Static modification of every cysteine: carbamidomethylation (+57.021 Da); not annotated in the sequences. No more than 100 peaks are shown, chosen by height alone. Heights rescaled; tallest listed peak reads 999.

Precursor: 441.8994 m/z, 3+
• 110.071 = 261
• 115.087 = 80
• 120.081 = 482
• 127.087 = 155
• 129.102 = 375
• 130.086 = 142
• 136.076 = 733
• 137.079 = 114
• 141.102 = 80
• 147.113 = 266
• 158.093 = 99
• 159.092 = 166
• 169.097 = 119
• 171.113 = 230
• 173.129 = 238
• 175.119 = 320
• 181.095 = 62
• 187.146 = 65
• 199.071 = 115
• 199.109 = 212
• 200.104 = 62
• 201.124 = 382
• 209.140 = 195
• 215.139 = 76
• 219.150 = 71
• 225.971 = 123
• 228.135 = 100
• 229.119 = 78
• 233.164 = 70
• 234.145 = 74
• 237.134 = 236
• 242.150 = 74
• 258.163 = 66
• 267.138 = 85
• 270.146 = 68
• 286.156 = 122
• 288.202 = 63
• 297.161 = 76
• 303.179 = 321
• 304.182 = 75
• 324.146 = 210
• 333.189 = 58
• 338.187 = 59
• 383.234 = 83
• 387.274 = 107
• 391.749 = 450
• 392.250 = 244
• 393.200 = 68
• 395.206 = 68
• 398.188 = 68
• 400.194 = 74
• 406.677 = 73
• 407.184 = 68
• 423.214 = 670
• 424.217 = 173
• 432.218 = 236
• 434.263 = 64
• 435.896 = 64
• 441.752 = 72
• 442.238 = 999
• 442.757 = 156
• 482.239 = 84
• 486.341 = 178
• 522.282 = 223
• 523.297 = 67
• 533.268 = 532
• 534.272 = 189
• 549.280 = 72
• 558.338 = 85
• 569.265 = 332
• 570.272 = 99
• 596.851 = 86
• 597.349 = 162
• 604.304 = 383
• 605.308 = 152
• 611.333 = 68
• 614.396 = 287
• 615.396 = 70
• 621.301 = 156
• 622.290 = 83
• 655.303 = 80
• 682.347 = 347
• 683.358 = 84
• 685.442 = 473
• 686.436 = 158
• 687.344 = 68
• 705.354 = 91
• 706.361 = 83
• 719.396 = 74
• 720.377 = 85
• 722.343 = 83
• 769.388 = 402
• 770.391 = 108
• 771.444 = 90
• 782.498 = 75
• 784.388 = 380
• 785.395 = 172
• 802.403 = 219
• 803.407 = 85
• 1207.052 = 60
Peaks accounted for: y1 +R (175.119); y2 +Q (303.179); y3 +E (432.218); y4 +T (533.268); y4++ (267.138); y5 +A (604.304); y6 +T (705.354); y7 +P (802.403); b2 +VW (286.156); b3 +H (423.214); b4 +V (522.282); b6 +PT (720.377); y1-NH3 (158.093); y6-H2O (687.344); y7-H2O (784.388); a2 (258.163); prec-H2O+++ (435.896); H immonium (110.071); W immonium (159.092); y2 isotope (304.182); b3 isotope (424.217); y4 isotope (534.272); y5 isotope (605.308); y6 isotope (706.361); y7-H2O isotope (785.395); y7 isotope (803.407)
Peptide candidates:
1. VWHVPTATEQR	0.99
Mods: none; Chemical formula: C59H90N18O17; Explained intensity: 31%; Bonds covered: 9 of 10; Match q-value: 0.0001; Protein: Putative pre-mRNA-splicing factor PRP46-like (si:ch211-154o6.3, A0A2U9AXG4); Taxon: Scophthalmus maximus
Likely interfering peptide: TPAQVVLR [z=2] - b2 (199.109); b3 (270.146); y2 (288.202); y3 (387.274); y4 (486.341); y5 (614.396)

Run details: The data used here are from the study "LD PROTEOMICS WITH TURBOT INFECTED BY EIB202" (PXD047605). Organism of origin: Scophthalmus maximus. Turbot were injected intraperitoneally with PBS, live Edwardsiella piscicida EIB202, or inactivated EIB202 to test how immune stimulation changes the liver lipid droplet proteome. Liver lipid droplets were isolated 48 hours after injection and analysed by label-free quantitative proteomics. Sample details: material: liver lipid droplets; time: 48 hours post-injection; treatment: PBS injection (control). Protease used: trypsin. Instrument: Q Exactive HF (fragmentation by HCD).